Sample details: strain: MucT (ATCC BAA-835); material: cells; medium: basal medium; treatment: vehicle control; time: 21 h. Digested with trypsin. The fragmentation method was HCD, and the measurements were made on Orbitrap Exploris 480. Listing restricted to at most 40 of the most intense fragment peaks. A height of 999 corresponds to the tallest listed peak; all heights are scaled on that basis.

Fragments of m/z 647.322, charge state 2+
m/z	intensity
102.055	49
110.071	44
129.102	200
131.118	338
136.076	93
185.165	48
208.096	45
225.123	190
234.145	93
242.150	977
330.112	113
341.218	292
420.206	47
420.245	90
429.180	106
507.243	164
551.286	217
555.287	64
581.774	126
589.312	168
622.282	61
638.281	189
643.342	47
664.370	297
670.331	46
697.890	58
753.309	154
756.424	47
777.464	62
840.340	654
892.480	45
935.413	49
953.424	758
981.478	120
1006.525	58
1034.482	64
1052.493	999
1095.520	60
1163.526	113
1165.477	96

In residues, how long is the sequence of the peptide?
12 amino acid residues.

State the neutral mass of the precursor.
1292.629 Da, which is the difference m/z − 1.00728 multiplied by 2.

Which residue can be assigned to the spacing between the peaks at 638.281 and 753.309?
The residue mass of aspartate (D) is 115.027, which matches the gap of 115.028.

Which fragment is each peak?
Imm-E at 102.055, y1-H2O at 129.102, b2-NH3 at 225.123, b2 at 242.150, b3 at 341.218, y4 at 420.206, y5 at 507.243, y11-H2O 2+ at 581.774, y6 at 638.281, y7 at 753.309, y8 at 840.340, y9-H2O at 935.413, y9 at 953.424, y10-H2O at 1034.482, y10 at 1052.493, y11-NH3 at 1163.526

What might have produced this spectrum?
* LQVLSDMSGSEK	very high, 99%
Likely interfering peptide: YKNTDQGENDIIMSVSK (3+), giving y2 at 234.145, y4 at 420.245, y5 at 551.286, b5 at 622.282, y6 at 664.370, y8 at 892.480, y9 at 1006.525, b10 at 1165.477